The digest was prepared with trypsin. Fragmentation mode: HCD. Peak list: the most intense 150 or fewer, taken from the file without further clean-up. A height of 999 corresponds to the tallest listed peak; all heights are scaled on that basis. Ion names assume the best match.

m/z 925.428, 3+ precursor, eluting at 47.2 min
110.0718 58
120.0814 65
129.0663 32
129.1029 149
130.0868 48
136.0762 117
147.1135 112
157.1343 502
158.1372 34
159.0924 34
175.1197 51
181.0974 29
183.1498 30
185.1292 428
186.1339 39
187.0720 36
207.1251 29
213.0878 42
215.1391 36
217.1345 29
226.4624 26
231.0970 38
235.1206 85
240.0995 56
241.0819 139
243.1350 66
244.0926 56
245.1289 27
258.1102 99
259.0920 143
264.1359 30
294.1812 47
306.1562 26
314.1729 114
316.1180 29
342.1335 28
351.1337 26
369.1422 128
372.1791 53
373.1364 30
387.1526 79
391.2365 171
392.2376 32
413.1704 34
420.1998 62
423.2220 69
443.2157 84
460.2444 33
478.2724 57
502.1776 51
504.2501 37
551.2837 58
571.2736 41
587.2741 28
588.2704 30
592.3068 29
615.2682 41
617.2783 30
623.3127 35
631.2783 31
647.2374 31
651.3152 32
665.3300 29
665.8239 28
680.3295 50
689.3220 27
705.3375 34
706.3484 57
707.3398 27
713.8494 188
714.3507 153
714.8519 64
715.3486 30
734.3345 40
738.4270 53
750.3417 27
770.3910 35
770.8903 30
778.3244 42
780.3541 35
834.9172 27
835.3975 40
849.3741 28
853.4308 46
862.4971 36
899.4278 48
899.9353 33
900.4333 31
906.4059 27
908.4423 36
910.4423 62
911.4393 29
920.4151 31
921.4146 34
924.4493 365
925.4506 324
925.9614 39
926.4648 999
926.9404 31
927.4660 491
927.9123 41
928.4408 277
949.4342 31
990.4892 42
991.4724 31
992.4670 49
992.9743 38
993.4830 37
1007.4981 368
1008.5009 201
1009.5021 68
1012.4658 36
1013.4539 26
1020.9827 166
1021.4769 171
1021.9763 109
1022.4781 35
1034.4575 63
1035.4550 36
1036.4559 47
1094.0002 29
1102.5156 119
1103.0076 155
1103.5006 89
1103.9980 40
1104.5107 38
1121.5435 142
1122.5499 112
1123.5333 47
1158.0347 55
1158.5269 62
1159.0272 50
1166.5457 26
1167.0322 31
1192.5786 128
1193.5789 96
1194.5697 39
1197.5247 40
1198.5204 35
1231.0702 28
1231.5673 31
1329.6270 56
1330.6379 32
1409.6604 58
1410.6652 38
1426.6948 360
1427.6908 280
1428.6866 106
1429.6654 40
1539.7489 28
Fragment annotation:
147.1135: y1+ +K
294.1812: y2+ +F
391.2365: y3+ +P
478.2724: y4+ +S
592.3068: y5+ +N
706.3484: y6+ +N
853.4308: y7+ +F
910.4423: y8+ +G
1007.4981: y9+ +P
504.2501: y9++
1121.5435: y10+ +N
1192.5786: y11+ +A
1329.6270: y12+ +H
665.3300: y12++
1426.6948: y13+ +P
713.8494: y13++
1539.7489: y14+ +L
770.3910: y14++
834.9172: y15++ +E
899.4278: y16++ +E
992.4670: y18++ +GE
1020.9827: y19++ +G
1102.5156: y20++ +Y
1166.5457: y21++ +Q
1231.0702: y22++ +E
185.1292: b2+ +AL
314.1729: b3+ +E
443.2157: b4+ +E
571.2736: b5+ +Q
734.3345: b6+ +Y
129.1029: y1-H2O+
130.0868: y1-NH3+
689.3220: y6-NH3+
835.3975: y7-H2O+
990.4892: y9-NH3+
588.2704: y11-NH3++
1409.6604: y13-NH3+
705.3375: y13-NH3++
1012.4658: y19-NH3++
1094.0002: y20-NH3++
1158.0347: y21-NH3++
157.1343: a2+
187.0720: int. GE
207.1251: int. PH-CO
215.1391: int. LE-CO
217.1345: int. PF-CO
231.0970: int. EE-CO
235.1206: int. PH
240.0995: int. EQ-H2O
241.0819: int. EE-H2O
243.1350: int. LE
244.0926: int. GGE
245.1289: int. PF
258.1102: int. EQ
259.0920: int. EE
306.1562: int. PHA
369.1422: int. EEQ-H2O
372.1791: int. LEE
373.1364: int. GGEE
387.1526: int. EEQ
420.1998: int. PHAN
110.0718: imm H
120.0814: imm F
136.0762: imm Y
158.1372: a2+ isotope
186.1339: b2+ isotope
392.2376: y3+ isotope
714.3507: y13++ isotope
714.8519: y13++ 2nd isotope
715.3486: y13++ 3rd isotope
770.8903: y14++ isotope
899.9353: y16++ isotope
900.4333: y16++ 2nd isotope
911.4393: y8+ isotope
992.9743: y18++ isotope
993.4830: y18++ 2nd isotope
1008.5009: y9+ isotope
1009.5021: y9+ 2nd isotope
1021.4769: y19++ isotope
1021.9763: y19++ 2nd isotope
1022.4781: y19++ 3rd isotope
1103.0076: y20++ isotope
1103.5006: y20++ 2nd isotope
1103.9980: y20++ 3rd isotope
1122.5499: y10+ isotope
1158.5269: y21-NH3++ isotope
1159.0272: y21-NH3++ 2nd isotope
1193.5789: y11+ isotope
1231.5673: y22++ isotope
1330.6379: y12+ isotope
1410.6652: y13-NH3+ isotope
1427.6908: y13+ isotope
1428.6866: y13+ 2nd isotope
Rank 1: ALEEQYGGEEELPHANPGFNNSPFK (confidence 99%)
PTMs: none
Matched intensity: 64%
Stretches of unproven order: A1-L2, G8-E9